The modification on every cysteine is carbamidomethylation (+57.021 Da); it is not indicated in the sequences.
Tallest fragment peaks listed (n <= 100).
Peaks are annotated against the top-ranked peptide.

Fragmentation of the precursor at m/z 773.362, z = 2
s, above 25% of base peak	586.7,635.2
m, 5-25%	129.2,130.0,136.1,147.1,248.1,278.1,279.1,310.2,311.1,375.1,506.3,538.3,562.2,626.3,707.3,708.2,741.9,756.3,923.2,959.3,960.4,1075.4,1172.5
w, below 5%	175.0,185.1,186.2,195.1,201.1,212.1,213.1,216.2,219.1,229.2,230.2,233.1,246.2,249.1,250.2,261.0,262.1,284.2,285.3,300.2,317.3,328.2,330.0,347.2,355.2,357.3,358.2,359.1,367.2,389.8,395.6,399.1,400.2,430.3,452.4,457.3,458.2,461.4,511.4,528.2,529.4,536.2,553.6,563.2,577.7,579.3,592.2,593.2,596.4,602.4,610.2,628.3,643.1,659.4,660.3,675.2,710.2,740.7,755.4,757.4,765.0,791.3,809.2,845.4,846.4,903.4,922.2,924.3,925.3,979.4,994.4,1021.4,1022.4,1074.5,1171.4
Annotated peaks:
ion	m/z
y1 +K	147.1
y2 +T	248.1
y4 +NV	461.4
y5 +T	562.2
y8 +PAD	845.4
y11 +N(deam)GG	1074.5
y12(2+) +P	586.7
y13(2+) +P	635.2
b2 +YN	278.1
b3 +P	375.1
b2-NH3	261.0
b3-NH3	358.2
y5 13C	563.2
y8 13C	846.4
Best candidate: YNPPN(deam)GGPADTNVTK
Estimated probability: 70%
Alternatives: YNPPNGGPADTN(deam)VTK - 15%
Localization is not certain.

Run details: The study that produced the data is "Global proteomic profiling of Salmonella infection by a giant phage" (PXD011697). Source organism: Salmonella phage SPN3US. Recorded for this sample: material: cells; medium: M9CA medium with glucose. For digestion, trypsin was used. The mass spectrometer was Orbitrap Fusion Lumos. Fragment m/z values are accurate only to about 0.5.